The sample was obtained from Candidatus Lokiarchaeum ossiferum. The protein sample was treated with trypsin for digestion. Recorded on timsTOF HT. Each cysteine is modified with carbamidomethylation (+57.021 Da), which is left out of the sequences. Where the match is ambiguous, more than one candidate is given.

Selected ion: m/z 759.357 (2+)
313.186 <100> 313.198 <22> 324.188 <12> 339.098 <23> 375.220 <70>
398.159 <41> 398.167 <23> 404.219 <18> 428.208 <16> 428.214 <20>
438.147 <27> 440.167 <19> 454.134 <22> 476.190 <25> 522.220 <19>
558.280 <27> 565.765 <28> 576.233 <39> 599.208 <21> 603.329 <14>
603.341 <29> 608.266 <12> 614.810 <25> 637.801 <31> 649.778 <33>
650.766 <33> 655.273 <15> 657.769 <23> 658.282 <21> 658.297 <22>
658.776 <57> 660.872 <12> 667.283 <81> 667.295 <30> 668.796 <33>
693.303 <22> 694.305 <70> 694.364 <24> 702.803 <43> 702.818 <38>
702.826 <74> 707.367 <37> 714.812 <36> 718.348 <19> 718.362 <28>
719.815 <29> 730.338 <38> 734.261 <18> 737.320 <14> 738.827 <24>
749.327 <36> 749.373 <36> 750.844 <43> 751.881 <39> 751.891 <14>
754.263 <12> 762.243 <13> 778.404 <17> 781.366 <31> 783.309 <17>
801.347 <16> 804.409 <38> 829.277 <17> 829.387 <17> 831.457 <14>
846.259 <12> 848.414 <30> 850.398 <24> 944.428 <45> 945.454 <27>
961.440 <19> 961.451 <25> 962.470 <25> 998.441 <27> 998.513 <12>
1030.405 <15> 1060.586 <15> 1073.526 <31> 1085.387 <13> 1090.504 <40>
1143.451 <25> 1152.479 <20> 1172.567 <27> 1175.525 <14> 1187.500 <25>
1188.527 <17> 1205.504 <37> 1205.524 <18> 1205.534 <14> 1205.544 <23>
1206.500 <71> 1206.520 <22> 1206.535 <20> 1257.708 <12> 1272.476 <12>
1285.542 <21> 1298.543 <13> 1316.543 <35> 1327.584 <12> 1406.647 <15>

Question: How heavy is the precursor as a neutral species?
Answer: That works out to 1516.699 Da: (m/z − 1.00728) × 2.

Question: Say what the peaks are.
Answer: y3+ 375.220 | y5+ 603.341 | y6+ 718.362 | y8+ 961.451 | y9+ 1090.504 | y10+ 1205.524 | y11++ 667.295 | y12++ 702.803 | b3+ 313.186 | b4+ 428.214 | b9+ 1030.405 | y7-H2O+ 829.387 | y8-NH3+ 944.428 | y10-H2O+ 1187.500 | y11-NH3+ 1316.543 | y11-H2O++ 658.282 | y11-NH3++ 658.776 | y12-NH3++ 694.305 | b7-NH3+ 783.309 | parent-NH3++ 750.844

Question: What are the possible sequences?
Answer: LAQDENEDDIEVK - near certain